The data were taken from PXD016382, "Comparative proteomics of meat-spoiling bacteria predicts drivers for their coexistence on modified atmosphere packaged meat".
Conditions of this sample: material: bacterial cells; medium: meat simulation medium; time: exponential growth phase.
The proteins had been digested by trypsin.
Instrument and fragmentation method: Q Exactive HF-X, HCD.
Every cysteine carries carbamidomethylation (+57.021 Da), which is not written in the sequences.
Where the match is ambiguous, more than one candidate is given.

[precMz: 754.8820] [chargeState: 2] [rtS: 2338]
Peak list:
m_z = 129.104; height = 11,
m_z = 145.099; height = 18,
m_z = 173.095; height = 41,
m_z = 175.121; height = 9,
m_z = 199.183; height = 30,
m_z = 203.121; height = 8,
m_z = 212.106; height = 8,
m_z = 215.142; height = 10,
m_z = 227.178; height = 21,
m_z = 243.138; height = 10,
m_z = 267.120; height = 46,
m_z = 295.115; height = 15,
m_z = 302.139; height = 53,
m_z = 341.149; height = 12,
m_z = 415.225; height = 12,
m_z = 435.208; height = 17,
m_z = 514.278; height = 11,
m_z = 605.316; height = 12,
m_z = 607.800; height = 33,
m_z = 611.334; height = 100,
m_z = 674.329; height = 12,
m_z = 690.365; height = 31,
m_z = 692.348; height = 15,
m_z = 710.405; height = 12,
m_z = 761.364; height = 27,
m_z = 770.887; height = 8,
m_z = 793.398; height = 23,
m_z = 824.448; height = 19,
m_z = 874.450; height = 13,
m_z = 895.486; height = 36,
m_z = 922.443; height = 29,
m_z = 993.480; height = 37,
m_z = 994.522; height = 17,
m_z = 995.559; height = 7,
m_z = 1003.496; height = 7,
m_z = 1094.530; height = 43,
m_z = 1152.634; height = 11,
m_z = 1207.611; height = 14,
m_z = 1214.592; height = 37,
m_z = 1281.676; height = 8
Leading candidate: TAELTAETSGLGCAK [90%]
PTMs: only the fixed ones
Theoretical neutral mass: 1507.7188 Da
Precursor mass error: +20.3 ppm
Explained intensity: 37%
Backbone bonds with an ion: 9 of 14
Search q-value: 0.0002
Source protein: UPF0210 protein RAK27_07590 (RAK27_07590, A0AAW9K5K6)
Neutral mass: 1507.749 Da
Labelled peaks: y1-H2O+ 129.10, a2+ 145.10, b2+ 173.10, b3+ 302.14, b4+ 415.23, y4+ 435.21, y6+ 605.32, y7+ 692.35, y8+ 793.40, y9+ 922.44, y10+ 993.48, y11+ 1094.53, y12+ 1207.61
Apparently also in the isolation window: ILEGTVANVPPQGGR (2+, m/z 754.43): y1+ 175.12, b2+ 227.18, y5+ 514.28, y6+ 611.33, y7+ 710.41, y8+ 824.45, y9+ 895.49, y12+ 1152.63, y13+ 1281.68